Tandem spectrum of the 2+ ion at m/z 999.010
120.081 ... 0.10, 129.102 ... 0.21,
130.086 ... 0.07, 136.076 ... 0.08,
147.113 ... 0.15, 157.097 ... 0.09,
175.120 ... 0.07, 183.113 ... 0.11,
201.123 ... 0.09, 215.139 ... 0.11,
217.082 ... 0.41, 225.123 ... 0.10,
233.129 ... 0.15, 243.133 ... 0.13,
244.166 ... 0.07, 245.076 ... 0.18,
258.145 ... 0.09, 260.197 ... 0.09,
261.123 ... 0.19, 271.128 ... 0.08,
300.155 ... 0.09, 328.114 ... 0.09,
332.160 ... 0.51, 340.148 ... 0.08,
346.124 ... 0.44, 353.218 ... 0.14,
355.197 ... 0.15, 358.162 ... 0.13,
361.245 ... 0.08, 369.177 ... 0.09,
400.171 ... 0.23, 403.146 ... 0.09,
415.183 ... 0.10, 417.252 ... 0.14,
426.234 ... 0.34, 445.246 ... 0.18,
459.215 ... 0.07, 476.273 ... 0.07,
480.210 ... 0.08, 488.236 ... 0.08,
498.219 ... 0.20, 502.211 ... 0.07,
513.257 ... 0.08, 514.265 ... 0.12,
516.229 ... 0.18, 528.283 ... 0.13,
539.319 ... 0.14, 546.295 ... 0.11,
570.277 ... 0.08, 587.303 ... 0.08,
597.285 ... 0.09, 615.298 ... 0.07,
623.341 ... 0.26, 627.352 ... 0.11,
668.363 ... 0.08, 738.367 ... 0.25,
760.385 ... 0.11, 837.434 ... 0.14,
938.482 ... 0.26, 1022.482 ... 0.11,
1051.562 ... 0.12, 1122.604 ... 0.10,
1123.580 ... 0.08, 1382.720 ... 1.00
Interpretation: TDELGVPYAITVDFDTIK [almost certain]
Elemental formula: C91H141N19O31; Calculated mass: 1996.0041 Da; Explained intensity: 72%; Cleavages seen: 14 of 17; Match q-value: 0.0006; Measured neutral mass: 1996.005 Da; Order not shown by the fragments: T1-D2, L4-G5, P7-Y8
Fragment annotation:
* 1382.72 = y12+
* 332.16 = int. PYA
* 346.12 = b3+
* 217.08 = b2+
* 938.48 = y8+
* 623.34 = y5+
* 738.37 = y6+
* 129.10 = y1-H2O+
* 498.22 = b5-H2O+
* 261.12 = int. PY
* 516.23 = b5+
* 445.25 = int. PYAI
* 245.08 = int. DE
* 233.13 = int. PY-CO
* 147.11 = y1+
* 837.43 = y7+
* 243.13 = int. EL
* 358.16 = int. DEL
* 1051.56 = y9+
* 183.11 = int. TV-H2O
* 215.14 = int. IT
* 546.30 = int. PYAIT
* 120.08 = F immonium
* 1122.60 = y10+
* 225.12 = int. EL-H2O
* 415.18 = int. DELG
* 201.12 = int. TV
* 300.16 = int. ELG
* 157.10 = int. GV
* 260.20 = y2+
* 597.29 = b6-H2O+
* 328.11 = b3-H2O+
* 488.24 = a5+
* 361.25 = y3+
* 587.30 = a6+
* 136.08 = Y immonium
* 340.15 = int. DEL-H2O
* 615.30 = b6+
* 130.09 = y1-NH3+
* 476.27 = y4+

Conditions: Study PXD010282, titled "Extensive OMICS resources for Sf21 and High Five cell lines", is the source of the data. Species in the dataset: Spodoptera frugiperda and Trichoplusia ni. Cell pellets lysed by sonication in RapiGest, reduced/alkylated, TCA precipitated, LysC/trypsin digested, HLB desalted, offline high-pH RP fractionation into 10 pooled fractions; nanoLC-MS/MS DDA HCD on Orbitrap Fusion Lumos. Protease used: trypsin. Fragment m/z values are singly charged equivalents where a charge could be assigned, and as recorded otherwise.